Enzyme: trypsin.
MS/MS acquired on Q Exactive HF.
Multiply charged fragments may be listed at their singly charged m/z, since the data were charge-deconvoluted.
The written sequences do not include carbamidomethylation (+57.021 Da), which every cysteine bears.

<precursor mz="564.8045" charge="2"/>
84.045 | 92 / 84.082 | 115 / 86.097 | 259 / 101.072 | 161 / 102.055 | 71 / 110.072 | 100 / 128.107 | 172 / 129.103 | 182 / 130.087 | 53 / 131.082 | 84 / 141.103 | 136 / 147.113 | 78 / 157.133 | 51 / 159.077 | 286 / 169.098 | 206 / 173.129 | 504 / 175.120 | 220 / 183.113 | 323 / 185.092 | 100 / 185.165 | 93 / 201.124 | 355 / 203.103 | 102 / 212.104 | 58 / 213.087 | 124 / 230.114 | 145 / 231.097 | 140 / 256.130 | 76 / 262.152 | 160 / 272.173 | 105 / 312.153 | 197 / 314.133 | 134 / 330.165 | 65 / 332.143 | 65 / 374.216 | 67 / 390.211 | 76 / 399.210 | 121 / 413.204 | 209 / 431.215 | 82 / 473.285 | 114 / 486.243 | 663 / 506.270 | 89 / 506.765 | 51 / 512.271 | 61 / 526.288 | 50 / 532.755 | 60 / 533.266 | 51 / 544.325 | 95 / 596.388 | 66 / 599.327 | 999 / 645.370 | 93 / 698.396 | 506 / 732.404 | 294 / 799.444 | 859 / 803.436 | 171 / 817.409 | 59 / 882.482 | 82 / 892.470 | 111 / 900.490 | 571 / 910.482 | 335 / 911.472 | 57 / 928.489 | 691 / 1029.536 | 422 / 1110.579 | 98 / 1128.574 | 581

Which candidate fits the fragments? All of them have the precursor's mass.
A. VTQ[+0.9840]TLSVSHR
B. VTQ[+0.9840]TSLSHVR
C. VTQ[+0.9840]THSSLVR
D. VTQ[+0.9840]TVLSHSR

Answer: D (VTQ[+0.9840]TVLSHSR).

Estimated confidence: 99%
Annotation: 599.327 (y(5)); 799.444 (y(7)); 928.489 (y(8)); 486.243 (y(4)); 698.396 (y(6)); 173.129 (a(2)); 1029.536 (y(9)); 201.124 (b(2)); 910.482 (y(8)-H2O); 183.113 (b(2)-H2O); 86.097 (immonium L/I); 175.120 (y(1)); 413.204 (b(4)-H2O); 312.153 (b(3)-H2O); 262.152 (y(2)); 231.097 (internal-TQ[+0.9840]); 213.087 (internal-TQ[+0.9840]-H2O); 399.210 (y(3)); 203.103 (internal-TQ[+0.9840]-CO); 110.072 (immonium H); 506.270 (y(9)-H2O++); 431.215 (b(4)); 330.165 (b(3)); 512.271 (b(5)-H2O)